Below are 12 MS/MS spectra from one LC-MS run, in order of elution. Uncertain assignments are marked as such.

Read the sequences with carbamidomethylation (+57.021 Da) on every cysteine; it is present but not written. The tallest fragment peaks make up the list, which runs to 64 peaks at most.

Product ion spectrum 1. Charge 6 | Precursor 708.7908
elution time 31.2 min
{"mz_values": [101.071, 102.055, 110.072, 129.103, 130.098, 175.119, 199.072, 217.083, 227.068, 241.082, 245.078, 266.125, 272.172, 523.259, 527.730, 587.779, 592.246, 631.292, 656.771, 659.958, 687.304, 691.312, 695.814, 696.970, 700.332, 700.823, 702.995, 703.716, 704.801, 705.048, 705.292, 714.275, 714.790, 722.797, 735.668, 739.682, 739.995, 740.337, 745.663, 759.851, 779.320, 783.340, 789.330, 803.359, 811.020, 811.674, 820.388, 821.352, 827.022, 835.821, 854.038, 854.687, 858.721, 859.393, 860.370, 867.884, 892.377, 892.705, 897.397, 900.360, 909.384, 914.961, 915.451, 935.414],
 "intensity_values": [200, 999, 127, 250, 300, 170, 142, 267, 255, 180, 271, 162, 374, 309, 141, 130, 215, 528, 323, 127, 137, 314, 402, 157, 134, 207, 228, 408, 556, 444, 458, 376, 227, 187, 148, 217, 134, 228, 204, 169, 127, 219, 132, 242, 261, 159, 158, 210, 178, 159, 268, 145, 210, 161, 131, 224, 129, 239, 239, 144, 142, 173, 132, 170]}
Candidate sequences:
1) HQGKESEEEEEDQDEDEGQDK(+42.01)ESQESEGSESQREPR | fairly confident, 85%
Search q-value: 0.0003
Identified fragments: 101.071 (immonium Q), 102.055 (immonium E), 110.072 (immonium H), 175.119 (y1), 266.125 (b2), 272.172 (y2), 523.259 (y9^2+), 527.730 (b9^2+), 587.779 (y10^2+), 592.246 (b10^2+), 631.292 (y11^2+), 656.771 (b11^2+), 687.304 (y12-NH3^2+), 695.814 (y12^2+), 714.275 (b12^2+), 735.668 (y19^3+), 759.851 (y13^2+), 779.320 (b7-NH3), 803.359 (y14^2+), 835.821 (b14^2+), 867.884 (y15^2+), 900.360 (b15^2+)

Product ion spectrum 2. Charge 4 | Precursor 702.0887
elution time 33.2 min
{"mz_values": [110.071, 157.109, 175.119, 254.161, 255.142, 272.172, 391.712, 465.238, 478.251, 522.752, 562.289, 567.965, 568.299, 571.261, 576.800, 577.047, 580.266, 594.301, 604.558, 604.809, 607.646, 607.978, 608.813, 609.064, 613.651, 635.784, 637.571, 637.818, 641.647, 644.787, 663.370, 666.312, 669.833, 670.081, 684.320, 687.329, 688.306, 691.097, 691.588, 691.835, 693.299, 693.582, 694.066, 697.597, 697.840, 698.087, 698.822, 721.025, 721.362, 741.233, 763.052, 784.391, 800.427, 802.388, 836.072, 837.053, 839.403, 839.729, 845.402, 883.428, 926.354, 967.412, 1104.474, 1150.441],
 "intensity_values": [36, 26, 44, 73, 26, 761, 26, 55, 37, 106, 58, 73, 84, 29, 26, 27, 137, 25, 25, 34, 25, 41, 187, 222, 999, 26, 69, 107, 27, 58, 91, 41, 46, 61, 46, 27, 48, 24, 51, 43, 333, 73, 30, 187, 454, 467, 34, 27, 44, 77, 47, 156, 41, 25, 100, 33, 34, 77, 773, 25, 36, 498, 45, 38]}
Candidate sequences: no peptide assigned

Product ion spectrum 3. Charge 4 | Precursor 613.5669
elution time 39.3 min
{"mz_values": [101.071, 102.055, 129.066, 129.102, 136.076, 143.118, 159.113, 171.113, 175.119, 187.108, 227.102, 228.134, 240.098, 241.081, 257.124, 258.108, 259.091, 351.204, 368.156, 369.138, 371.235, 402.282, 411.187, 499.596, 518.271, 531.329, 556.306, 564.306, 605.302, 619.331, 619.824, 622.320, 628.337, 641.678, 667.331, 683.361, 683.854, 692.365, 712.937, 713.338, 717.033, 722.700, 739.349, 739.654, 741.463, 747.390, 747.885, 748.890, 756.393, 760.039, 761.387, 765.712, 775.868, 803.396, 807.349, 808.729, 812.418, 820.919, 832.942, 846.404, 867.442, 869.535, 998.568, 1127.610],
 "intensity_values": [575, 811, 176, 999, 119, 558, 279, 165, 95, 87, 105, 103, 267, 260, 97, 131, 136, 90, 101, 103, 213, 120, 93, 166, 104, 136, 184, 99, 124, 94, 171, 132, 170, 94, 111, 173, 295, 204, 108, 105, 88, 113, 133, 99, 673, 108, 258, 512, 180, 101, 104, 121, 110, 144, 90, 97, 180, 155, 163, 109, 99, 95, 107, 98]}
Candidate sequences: no confident match

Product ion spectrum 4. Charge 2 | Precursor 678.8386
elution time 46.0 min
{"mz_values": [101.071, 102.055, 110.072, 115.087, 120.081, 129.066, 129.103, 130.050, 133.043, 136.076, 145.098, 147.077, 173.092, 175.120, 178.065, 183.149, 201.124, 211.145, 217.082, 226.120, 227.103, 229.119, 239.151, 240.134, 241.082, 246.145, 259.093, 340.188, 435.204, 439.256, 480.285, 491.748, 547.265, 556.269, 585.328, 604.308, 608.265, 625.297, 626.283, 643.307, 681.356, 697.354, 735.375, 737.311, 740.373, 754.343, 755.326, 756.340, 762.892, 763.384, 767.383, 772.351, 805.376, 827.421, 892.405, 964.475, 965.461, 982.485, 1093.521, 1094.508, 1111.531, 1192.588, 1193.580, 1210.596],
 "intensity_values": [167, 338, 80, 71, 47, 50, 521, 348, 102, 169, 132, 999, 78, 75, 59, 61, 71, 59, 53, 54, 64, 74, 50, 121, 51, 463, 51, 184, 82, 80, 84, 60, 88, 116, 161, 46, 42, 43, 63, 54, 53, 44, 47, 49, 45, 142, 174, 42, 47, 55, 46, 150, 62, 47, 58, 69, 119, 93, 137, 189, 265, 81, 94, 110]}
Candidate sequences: not identified

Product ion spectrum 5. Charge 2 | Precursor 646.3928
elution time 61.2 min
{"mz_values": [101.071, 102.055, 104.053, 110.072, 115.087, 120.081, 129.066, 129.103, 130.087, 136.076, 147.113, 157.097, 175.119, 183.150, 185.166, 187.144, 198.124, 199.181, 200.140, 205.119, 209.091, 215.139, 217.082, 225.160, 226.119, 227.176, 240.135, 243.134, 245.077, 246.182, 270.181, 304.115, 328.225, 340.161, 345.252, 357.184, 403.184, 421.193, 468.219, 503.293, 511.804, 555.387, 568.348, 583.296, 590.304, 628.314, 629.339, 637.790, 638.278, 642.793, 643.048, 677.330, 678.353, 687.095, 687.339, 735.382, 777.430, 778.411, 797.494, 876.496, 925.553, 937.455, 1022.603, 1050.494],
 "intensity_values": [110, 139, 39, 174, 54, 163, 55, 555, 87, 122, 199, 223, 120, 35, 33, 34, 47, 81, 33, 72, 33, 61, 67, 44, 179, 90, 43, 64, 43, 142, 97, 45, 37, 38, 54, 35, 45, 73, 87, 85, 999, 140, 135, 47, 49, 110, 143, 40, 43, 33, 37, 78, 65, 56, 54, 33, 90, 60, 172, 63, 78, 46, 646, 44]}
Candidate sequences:
1) GVLPQNQPLVVK | leaning, 70%
2) GVLPQNQPIVVK | doubtful, 25%
The sequence fits with Ile and with Leu.
Identified fragments (best match): 101.071 (immonium Q), 129.103 (a2), 130.087 (y1-NH3), 147.113 (y1), 157.097 (b2), 198.124 (int PQ-CO), 226.119 (int PQ), 246.182 (y2), 270.181 (b3), 328.225 (y3-NH3), 340.161 (int PQN), 345.252 (y3), 468.219 (int PQNQ), 503.293 (y9-NH3^2+), 511.804 (y9^2+), 555.387 (y5), 568.348 (y10^2+), 797.494 (y7), 925.553 (y8), 1022.603 (y9)

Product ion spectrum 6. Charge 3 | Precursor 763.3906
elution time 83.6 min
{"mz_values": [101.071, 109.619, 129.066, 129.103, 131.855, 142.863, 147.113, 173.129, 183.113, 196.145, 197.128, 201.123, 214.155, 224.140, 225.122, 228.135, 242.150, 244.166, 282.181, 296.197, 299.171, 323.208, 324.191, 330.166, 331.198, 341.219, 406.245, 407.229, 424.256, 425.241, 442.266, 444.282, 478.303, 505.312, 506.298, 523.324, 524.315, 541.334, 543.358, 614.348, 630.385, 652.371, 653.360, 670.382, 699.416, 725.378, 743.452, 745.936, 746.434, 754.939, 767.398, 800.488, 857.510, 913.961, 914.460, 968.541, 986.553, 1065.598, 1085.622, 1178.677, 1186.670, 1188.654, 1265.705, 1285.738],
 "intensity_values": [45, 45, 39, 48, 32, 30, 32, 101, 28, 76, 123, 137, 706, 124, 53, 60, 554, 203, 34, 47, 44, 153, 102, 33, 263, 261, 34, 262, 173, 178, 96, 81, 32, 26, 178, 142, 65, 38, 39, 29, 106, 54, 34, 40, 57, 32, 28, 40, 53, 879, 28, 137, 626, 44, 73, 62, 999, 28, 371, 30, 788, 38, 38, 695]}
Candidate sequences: no reliable match
Some peaks fit a peptide that may have been co-isolated: QIVTVEGGLSVISPK [z=2] - 147.113 (y1), 242.150 (b2), 244.166 (y2), 331.198 (y3), 341.219 (b3), 442.266 (b4), 444.282 (y4), 541.334 (b5), 630.385 (y6), 670.382 (b6), 800.488 (y8), 857.510 (y9), 986.553 (y10), 1085.622 (y11), 1186.670 (y12), 1285.738 (y13)

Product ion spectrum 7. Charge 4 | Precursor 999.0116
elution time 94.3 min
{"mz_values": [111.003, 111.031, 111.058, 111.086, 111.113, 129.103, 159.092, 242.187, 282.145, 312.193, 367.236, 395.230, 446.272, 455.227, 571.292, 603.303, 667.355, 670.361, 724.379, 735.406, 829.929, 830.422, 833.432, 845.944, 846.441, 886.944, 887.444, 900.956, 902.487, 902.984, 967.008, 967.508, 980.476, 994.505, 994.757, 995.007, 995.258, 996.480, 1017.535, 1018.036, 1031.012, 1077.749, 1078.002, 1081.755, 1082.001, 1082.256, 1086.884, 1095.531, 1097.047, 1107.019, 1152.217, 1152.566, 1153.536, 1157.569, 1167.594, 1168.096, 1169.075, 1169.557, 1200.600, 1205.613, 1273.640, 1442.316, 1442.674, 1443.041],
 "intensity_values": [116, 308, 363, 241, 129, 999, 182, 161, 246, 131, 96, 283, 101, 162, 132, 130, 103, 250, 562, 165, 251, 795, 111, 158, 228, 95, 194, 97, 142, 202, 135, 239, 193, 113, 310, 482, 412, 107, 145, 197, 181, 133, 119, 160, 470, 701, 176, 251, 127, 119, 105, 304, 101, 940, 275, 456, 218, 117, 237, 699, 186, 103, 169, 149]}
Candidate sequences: unidentified

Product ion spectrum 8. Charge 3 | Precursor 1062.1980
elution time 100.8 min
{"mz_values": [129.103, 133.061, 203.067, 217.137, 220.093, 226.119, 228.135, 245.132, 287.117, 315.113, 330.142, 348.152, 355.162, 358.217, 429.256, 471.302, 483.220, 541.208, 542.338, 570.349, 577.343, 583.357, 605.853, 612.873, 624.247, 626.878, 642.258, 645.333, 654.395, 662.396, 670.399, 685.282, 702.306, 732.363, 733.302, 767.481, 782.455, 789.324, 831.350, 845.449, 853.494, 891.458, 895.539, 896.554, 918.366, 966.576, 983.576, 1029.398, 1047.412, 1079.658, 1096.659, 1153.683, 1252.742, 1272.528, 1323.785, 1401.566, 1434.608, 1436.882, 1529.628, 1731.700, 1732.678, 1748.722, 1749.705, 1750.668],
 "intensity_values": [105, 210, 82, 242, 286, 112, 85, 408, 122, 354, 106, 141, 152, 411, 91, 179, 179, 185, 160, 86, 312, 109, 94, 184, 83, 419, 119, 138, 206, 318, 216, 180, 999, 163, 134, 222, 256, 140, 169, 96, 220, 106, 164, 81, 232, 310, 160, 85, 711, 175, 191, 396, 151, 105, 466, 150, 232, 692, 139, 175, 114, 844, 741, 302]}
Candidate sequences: unidentified

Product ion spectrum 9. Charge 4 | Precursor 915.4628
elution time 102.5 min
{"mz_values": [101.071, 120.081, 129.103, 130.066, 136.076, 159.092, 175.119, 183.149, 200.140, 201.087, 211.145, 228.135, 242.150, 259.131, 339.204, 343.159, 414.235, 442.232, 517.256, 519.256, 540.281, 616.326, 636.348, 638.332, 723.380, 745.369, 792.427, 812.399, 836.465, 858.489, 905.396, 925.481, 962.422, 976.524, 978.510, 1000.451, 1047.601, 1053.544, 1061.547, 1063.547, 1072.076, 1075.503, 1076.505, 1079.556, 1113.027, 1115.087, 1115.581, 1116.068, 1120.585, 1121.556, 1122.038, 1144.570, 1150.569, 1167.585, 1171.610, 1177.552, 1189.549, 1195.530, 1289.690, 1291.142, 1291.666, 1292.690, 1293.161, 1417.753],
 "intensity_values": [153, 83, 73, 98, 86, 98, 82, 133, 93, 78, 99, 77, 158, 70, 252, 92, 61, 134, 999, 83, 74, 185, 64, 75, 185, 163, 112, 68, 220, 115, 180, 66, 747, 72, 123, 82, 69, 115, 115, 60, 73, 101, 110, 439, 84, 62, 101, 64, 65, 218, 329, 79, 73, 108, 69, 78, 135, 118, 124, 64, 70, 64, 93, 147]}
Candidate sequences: no confident match

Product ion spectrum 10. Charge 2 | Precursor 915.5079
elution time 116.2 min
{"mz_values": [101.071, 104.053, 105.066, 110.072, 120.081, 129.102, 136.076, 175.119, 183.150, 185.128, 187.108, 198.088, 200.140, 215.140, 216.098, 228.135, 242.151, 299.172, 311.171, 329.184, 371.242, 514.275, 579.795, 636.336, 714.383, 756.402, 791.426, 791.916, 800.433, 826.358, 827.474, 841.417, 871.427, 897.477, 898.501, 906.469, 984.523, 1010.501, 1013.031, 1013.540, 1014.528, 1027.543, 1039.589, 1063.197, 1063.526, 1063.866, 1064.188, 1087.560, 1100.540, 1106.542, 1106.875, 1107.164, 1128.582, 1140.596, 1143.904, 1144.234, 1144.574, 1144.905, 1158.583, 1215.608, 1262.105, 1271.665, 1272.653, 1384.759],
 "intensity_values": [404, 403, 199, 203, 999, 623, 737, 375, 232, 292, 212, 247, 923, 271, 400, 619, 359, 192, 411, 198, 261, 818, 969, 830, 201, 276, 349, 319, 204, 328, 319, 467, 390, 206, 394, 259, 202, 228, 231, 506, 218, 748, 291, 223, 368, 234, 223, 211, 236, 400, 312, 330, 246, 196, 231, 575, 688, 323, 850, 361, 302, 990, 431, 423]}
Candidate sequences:
1) VASAKQELAEMILQSVL | fairly confident, 95%
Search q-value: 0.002
Identified fragments: 101.071 (immonium Q), 104.053 (immonium M), 311.171 (b4-H2O), 329.184 (b4), 514.275 (b10^2+), 579.795 (b11^2+), 636.336 (b12^2+), 714.383 (b7), 791.426 (b15-H2O^2+), 791.916 (b15-NH3^2+), 800.433 (b15^2+), 827.474 (b8), 898.501 (b9), 1010.501 (b10-NH3), 1027.543 (b10), 1158.583 (b11), 1271.665 (b12), 1384.759 (b13)

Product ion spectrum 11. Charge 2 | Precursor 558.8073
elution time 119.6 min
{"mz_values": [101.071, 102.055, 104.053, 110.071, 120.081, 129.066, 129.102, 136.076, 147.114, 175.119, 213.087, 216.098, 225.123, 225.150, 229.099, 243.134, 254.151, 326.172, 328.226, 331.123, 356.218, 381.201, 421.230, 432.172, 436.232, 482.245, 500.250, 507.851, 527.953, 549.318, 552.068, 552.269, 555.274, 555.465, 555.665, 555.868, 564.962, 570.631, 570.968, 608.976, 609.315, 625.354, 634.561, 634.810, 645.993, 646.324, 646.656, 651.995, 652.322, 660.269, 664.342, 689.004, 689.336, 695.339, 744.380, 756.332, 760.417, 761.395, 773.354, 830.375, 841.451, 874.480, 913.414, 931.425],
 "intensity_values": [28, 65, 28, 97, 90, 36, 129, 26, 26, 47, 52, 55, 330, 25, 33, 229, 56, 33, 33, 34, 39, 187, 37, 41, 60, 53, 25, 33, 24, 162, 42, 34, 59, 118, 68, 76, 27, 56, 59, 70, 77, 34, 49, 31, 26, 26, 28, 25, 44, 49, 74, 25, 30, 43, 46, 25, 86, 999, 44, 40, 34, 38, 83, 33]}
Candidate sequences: no reliable match

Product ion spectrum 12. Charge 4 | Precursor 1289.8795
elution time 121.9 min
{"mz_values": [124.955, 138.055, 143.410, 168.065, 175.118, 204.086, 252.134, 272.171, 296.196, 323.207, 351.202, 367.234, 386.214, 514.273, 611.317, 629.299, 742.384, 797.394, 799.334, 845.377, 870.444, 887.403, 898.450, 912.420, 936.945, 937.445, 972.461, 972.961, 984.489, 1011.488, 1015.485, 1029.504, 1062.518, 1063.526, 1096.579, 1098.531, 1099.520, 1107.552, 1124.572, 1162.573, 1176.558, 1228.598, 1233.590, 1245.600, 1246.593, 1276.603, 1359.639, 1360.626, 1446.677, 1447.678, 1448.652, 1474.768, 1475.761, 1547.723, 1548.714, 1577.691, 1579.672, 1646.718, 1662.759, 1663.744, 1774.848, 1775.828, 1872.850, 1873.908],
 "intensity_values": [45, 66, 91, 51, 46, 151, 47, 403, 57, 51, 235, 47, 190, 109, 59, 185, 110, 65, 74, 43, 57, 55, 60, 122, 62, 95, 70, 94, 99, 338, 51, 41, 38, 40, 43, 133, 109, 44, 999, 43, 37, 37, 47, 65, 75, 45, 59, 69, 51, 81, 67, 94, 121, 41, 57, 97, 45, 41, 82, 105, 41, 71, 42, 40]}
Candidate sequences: no reliable match

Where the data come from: Conditions of this sample: material: tempeh; extract: SDS lysate, S-Trap tryptic peptides. Proteins were subjected to digestion with trypsin. Spectra from Orbitrap Exploris 480, fragmentation method HCD.